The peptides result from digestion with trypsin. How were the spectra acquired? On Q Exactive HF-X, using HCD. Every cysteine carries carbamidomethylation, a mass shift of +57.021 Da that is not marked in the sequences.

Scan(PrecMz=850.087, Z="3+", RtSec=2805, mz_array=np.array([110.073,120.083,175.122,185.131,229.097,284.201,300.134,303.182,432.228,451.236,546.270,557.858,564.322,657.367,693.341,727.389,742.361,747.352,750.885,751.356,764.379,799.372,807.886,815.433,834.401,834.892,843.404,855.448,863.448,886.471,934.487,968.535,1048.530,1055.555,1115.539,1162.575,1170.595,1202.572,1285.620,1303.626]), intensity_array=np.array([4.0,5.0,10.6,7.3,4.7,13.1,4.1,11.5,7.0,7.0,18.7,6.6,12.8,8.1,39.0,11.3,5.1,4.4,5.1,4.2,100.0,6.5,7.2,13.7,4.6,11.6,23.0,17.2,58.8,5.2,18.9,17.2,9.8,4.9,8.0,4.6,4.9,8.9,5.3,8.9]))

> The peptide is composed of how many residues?
22 residues in total.

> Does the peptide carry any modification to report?
No, none to report.

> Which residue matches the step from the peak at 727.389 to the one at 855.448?
Subtraction gives 128.059, which matches the residue mass of glutamine (Q) (128.059).

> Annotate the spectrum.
[(175.122, "y1"), (303.182, "y2"), (432.228, "y3"), (546.270, "y4"), (693.341, "y5"), (764.379, "y6"), (863.448, "y7"), (934.487, "y8"), (1048.530, "y9"), (1162.575, "y10"), (185.131, "b2"), (451.236, "b4"), (564.322, "b5"), (727.389, "b6"), (855.448, "b7"), (968.535, "b8"), (1170.595, "b10"), (1285.620, "b11"), (807.886, "b14++"), (843.404, "b15++"), (747.352, "y6-NH3"), (799.372, "b14-NH3++"), (834.401, "b15-H2O++"), (834.892, "b15-NH3++"), (229.097, "internal NN"), (300.134, "internal NNA"), (110.073, "H immonium"), (120.083, "F immonium")]

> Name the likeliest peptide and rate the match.
LAEHLYQLSDDTNNAVAFNEQR, probability 0.99

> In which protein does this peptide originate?
DUF2508 domain-containing protein (BTBSAS_60040, A0A1D2KGL4, Brochothrix thermosphacta), residues 30 to 51.

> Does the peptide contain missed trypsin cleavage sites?
Zero missed sites.

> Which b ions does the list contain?
b2, b4, b5, b6, b7, b8, b10, b11, b14 and b15.

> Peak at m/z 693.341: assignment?
The ion y5 gives the peak at m/z 693.341; it corresponds to the last 5 residues (FNEQR), charge 1+.